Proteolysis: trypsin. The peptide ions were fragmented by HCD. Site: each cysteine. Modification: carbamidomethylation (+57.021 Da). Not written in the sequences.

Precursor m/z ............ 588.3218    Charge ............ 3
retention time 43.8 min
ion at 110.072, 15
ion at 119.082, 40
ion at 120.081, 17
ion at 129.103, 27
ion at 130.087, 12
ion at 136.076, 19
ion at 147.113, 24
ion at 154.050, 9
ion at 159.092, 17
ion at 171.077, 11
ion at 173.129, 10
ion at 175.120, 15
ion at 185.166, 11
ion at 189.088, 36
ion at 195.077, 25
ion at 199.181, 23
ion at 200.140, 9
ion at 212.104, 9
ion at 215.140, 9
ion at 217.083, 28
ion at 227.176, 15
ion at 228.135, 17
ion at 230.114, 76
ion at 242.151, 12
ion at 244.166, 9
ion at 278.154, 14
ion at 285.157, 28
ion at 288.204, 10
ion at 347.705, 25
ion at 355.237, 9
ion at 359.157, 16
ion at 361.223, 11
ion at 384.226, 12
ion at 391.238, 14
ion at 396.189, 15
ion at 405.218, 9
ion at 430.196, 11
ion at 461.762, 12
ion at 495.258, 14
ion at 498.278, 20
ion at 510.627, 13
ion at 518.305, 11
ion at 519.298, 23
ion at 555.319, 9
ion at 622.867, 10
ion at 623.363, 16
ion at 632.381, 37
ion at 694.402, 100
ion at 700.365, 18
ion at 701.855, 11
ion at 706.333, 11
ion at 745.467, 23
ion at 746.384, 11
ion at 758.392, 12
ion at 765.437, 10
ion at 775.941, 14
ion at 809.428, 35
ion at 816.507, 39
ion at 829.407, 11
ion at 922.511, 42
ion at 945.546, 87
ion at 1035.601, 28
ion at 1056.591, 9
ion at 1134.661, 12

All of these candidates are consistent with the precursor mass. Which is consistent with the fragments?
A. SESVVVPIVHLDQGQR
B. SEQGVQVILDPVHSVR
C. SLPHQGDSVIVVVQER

Answer B: SEQGVQVILDPVHSVR. Matched b and y ions stand at 2 for A, 13 for B and 1 for C.

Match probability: 0.99
Assignments: 175.120 = y_1 | 361.223 = y_3 | 498.278 = y_4 | 694.402 = y_6 | 347.705 = y_6^2 | 809.428 = y_7 | 405.218 = y_7^2 | 922.511 = y_8 | 461.762 = y_8^2 | 1035.601 = y_9 | 518.305 = y_9^2 | 1134.661 = y_10 | 217.083 = b_2 | 622.867 = y_11-H2O^2 | 623.363 = y_11-NH3^2 | 765.437 = y_14-NH3^2 | 189.088 = a_2 | 285.157 = internal QGV | 384.226 = internal GVQV | 110.072 = imm(H)